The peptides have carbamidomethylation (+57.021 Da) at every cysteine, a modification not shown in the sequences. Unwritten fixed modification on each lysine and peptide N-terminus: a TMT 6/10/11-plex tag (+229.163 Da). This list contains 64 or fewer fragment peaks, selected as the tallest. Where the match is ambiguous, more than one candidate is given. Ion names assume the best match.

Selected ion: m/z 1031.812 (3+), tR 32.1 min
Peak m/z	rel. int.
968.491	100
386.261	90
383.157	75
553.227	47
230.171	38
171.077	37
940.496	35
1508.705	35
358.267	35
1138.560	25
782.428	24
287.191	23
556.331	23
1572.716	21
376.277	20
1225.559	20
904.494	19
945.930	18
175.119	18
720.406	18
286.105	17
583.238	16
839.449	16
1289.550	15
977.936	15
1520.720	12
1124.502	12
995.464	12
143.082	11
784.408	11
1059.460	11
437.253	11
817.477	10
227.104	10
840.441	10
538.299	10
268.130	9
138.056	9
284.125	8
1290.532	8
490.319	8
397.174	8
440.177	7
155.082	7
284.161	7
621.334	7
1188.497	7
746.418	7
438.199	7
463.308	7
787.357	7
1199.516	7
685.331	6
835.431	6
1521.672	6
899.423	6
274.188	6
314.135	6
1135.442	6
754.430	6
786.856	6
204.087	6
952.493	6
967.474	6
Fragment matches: 376.277 y1 | 463.308 y2 | 840.441 y5 | 1199.516 y8 | 287.191 b1 | 746.418 b6 | 817.477 b7 | 904.494 b8 | 358.267 y1-H2O | 230.171 cleaved tag
Likeliest peptide: GISTSAASPAVGTVGM[+15.9949]DM[+15.9949]DEDDDFSK 90%
Modified residues: oxidation on M16 and oxidation on M18; Elemental formula: C122[13C]8H207N29[15N]2O51S2; Theoretical neutral mass: 3092.4208 Da; Share of listed intensity explained: 16%; Protein: Apolipoprotein B-100 (APOB, P04114); Protein positions: 3996-4021; Taxon: Homo sapiens; Measured neutral mass: 3092.414 Da; Order taken from the database: I2-A6, P9-M18, D19-D21, D22-F24

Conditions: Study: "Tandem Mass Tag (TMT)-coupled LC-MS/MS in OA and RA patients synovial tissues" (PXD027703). The sample is from Homo sapiens. Sample details: run type: fraction series; material: synovial tissue; mixed groups: rheumatoid arthritis pools and osteoarthritis pools; extract: high pH reversed-phase peptide fraction. Proteins were subjected to digestion with trypsin. Spectra were recorded on Q Exactive using HCD fragmentation.